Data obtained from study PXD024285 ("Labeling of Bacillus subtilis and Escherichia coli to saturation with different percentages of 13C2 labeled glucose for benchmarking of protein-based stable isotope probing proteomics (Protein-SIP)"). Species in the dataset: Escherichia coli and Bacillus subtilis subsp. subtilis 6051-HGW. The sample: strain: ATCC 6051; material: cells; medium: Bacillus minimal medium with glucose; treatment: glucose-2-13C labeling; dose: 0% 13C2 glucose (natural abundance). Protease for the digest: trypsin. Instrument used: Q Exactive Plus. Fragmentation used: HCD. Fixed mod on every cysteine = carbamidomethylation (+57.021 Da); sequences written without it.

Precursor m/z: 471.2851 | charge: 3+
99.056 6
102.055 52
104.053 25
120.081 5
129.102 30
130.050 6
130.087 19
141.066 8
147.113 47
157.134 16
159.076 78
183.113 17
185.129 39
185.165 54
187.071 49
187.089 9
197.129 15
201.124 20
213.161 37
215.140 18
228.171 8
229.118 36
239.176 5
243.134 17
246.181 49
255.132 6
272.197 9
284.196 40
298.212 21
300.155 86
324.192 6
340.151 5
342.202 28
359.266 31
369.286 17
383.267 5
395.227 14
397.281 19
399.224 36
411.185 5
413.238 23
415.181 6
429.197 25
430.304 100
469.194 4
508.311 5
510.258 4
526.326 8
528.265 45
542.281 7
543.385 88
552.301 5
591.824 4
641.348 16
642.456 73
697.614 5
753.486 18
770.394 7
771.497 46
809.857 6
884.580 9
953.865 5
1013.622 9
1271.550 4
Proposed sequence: DALVEIEVIALVK (confident)
Formula: C65H114N14O20 | Calculated monoisotopic mass: 1410.8334 Da | Precursor mass error: +0.1 ppm | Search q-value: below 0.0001 | Organism: Bacillus subtilis | Order not shown by the fragments: D1-A2
Marked peaks: 430.304 y4, 543.385 y5, 300.155 b3, 159.076 a2, 642.456 y6, 185.165 int. LV-CO, 102.055 imm E, 187.071 b2, 246.181 y2, 147.113 y1, 771.497 y7, 528.265 b5, 284.196 int. ALV, 185.129 int. AL, 213.161 int. LV, 229.118 int. VE, 399.224 b4, 359.266 y3, 129.102 y1-H2O, 342.202 int. LVE, 413.238 int. ALVE, 298.212 int. IAL, 201.124 int. VE-CO, 397.281 int. VIAL, 130.087 y1-NH3, 215.140 int. EI-CO, 753.486 y7-H2O, 243.134 int. EI, 157.134 int. AL-CO, 641.348 b6, 272.197 y5++, 884.580 y8, 1013.622 y9, 228.171 y2-H2O, 770.394 b7, 324.192 int. LVE-H2O, 510.258 b5-H2O